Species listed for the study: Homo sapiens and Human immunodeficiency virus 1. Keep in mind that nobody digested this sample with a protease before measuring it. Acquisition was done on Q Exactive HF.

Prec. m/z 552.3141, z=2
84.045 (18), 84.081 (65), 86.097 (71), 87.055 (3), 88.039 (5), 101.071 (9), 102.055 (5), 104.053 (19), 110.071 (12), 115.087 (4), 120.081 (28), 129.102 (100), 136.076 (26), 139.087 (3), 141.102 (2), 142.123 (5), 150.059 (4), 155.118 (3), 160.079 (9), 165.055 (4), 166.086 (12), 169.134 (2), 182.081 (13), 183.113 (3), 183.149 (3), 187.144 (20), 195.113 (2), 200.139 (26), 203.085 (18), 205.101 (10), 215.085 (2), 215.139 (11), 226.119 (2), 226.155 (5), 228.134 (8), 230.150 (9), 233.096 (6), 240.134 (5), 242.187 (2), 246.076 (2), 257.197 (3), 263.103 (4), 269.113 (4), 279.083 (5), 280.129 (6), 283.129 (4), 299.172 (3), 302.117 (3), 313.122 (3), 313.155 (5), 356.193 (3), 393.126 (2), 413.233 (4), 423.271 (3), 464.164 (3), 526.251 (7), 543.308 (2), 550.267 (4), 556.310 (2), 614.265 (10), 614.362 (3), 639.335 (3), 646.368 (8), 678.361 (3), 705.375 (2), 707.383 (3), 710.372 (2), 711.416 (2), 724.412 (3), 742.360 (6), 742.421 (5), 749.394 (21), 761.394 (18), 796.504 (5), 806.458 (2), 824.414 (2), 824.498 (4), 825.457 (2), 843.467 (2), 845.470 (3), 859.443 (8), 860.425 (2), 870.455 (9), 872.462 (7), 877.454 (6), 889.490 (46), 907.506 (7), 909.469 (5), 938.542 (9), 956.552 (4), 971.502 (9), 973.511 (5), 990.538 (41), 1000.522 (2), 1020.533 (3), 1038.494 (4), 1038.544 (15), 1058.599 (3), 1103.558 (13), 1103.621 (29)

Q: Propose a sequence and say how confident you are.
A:
* ITKDRPINF | 99%

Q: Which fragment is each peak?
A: y1 166.086, y2 280.129, y5 646.368, y6 761.394, y7 889.490, y8 990.538, b2 215.139, b5 614.362, b6 711.416, b7 824.498, b8 938.542, y2-NH3 263.103, y7-NH3 872.462, y8-NH3 973.511, b5-NH3++ 299.172, a2 187.144, a7 796.504, precursor-H2O++ 543.308, precursor 1103.621, immonium K-NH3 84.081, immonium L/I 86.097, immonium N 87.055, immonium D 88.039, immonium F 120.081
Looks chimeric with: MTKKPGM[Oxidation]FF, charge 2, m/z 551.77; its peaks: b2 233.096, y2 313.155, y5 614.265, y6 742.360, y7 870.455, y8 971.502